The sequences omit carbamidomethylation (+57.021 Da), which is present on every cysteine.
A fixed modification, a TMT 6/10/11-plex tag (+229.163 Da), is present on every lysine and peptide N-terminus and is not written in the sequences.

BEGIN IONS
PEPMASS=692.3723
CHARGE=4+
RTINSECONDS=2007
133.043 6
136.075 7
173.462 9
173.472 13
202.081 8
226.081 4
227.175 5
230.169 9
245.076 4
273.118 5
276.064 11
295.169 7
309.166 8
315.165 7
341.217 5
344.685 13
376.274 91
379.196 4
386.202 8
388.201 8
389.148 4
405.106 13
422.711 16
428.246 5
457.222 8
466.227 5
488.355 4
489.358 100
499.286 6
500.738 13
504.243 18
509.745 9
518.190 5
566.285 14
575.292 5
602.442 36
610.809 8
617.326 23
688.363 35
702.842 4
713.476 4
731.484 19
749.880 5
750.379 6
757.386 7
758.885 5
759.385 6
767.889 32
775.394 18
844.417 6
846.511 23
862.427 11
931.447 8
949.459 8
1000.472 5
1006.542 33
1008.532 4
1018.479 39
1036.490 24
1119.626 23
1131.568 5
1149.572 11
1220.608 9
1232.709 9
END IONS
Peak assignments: 376.27 = y1; 489.36 = y2; 602.44 = y3; 731.48 = y4; 846.51 = y5; 1006.54 = y6; 1119.63 = y7; 1232.71 = y8; 504.24 = b2; 617.33 = b3; 688.36 = b4; 775.39 = b5; 862.43 = b6; 949.46 = b7; 1036.49 = b8; 1149.57 = b9; 1220.61 = b10; 713.48 = y4-18; 757.39 = b5-18; 844.42 = b6-18; 931.45 = b7-18; 1018.48 = b8-18; 1131.57 = b9-18; 202.08 = SN internal; 227.18 = LL internal; 245.08 = DE internal; 273.12 = ASN internal; 276.06 = CD internal; 315.17 = SNL internal; 341.22 = NLL internal; 386.20 = IASN internal; 389.15 = LCD internal; 405.11 = CDE internal; 428.25 = SNLL internal; 518.19 = LCDE internal; 133.04 = immonium C(cam); 230.17 = whole tag
ID: NCIASSSSIASNLLLCDELLK
Probability correct: 99%
PTMs: only the fixed ones
Chemical formula: C112[13C]8H206N28[15N]2O39S2
Calculated mass: 2765.4709 Da
Mass error: -3.9 ppm
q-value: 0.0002
Measured neutral mass: 2765.460 Da

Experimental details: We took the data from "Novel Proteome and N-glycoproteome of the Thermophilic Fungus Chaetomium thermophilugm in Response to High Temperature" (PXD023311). The sample analysed here came from Thermochaetoides thermophila. Sample details: strain: CGMCC 3.17990; material: mycelium; medium: CCM medium; time: 3 days growth; temperature: 30, 50 and 55 °C mixed in one TMT set; fraction: 10. Proteolysis: trypsin. Instrument used: Q Exactive Plus. Fragmentation used: HCD.